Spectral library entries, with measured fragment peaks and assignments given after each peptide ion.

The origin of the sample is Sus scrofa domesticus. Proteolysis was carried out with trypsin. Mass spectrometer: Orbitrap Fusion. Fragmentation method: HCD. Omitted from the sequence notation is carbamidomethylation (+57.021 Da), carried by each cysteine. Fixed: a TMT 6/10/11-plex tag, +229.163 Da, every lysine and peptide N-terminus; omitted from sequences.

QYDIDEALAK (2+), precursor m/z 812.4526
102.055 11 immonium E
136.076 53 immonium Y
141.102 9
143.118 10
149.558 9
169.097 11
175.119 15
230.170 87 cleaved tag
248.180 17
298.139 10
329.238 14
330.234 11 a1
354.213 13
358.228 26 b1
371.240 27
376.275 42 y1
447.313 21 y2
452.226 9
460.279 18
531.316 23
560.396 8 y3
601.330 10
631.434 11 y4
636.318 43 b3
660.358 36
702.378 21
760.476 18 y5
774.401 39
831.420 20
864.429 23 b5
875.449 15
902.455 21
903.444 85
988.587 9 y7
993.471 15 b6
999.509 100
1064.508 14 b7
1066.507 21
1123.527 49
1185.572 36
Assignment confidence: 99%

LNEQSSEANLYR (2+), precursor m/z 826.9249
110.071 26
136.075 16 immonium Y
138.055 19
155.081 9
158.092 9 y1-17
173.149 9
173.495 57
175.119 34 y1
188.159 7
230.170 100 cleaved tag
248.180 45
273.212 8
315.259 13 a1
321.155 8 y2-17
343.254 19 b1
376.275 10
457.297 13 b2
586.338 9 b3
589.312 11
616.313 8
636.347 15 y5
670.384 11
670.717 17
673.355 21
714.395 11 b4
744.372 8
761.891 24
794.400 8
806.139 9
806.471 13
818.416 15 parent-17^2+
888.464 11 b6
894.565 8
1017.507 10 b7
1067.508 12 y9
1202.585 12 b9
1310.593 12 y11
1495.718 9
1496.718 10
1498.724 16
Assignment confidence: 99%

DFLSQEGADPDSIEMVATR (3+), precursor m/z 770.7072
101.071 15 immonium Q
110.071 19
120.081 23 immonium F
136.075 21
173.488 39
173.497 72
175.118 28 y1
185.092 20 int. DP-28
213.087 26 int. DP
226.118 33
230.170 100 cleaved tag
248.180 51
282.109 16 int. PDS-18
300.118 22 int. PDS
325.187 16
345.197 25 b1
347.203 17 y3
376.276 73
473.327 20
489.358 22
492.265 52 b2
577.311 28 y5
577.356 15 a3
590.407 22
605.349 55 b3
616.864 13
674.371 29 b4-18
692.383 40 b4
706.353 46 y6
709.407 15
765.939 17
820.439 34 b5
884.517 15
906.471 36 y8
1006.504 20 b7
1072.598 14
1077.544 13 b8
1118.552 51 y10
1172.668 12
1192.563 15 b9
Assignment confidence: 99%

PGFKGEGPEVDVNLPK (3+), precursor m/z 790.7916
110.071 12
173.149 7
173.487 8
173.497 24
175.119 15
188.160 6
230.170 89 cleaved tag
248.181 24
288.203 18
333.187 6
376.276 35 y1
384.244 5 b2
473.328 100 y2
523.824 9
537.821 18 b6^2+
566.331 11 b7^2+
586.412 13 y3
595.292 7
665.380 11
665.883 13
679.378 30 b9^2+
694.360 8
700.455 15 y4
728.915 9 b10^2+
750.430 6
757.922 12
758.422 47
785.120 7 parent-17^3+
786.427 64 b11^2+
799.522 15 y5
817.413 10
835.960 13 b12^2+
892.980 24 b13^2+
893.483 29 b13^2+ 13C
914.547 8 y6
948.450 9
950.027 7
1047.518 8
1100.117 6
1107.117 13
Assignment confidence: 99%

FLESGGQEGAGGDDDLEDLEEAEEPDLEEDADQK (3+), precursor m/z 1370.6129
138.055 36
173.489 98
173.498 68
201.123 32
204.086 18
213.087 31 int. PD
230.170 100 cleaved tag
241.081 14 int. EE-18
248.181 16
259.092 18 int. EE
330.130 23 int. EEA
358.161 25 int. DLE
372.177 13 int. LEE
376.275 82 y1
377.238 17 b1
455.212 18 int. EPDL
460.132 15
487.204 14 int. EDLE
490.322 26 b2
504.334 88 y2
619.362 82 b3
690.397 41 y4
694.840 14 y10^2+
706.400 18 b4
805.424 35 y5
820.437 21 b6
934.465 66 y6
948.496 45 b7
972.577 14
973.073 19
983.565 18
984.063 25
1002.433 14
1063.510 33 y7
1077.539 47 b8
1134.558 36 b9
1176.593 17 y8
1205.598 29 b10
1338.659 14
1388.673 53 y10
Assignment confidence: 99%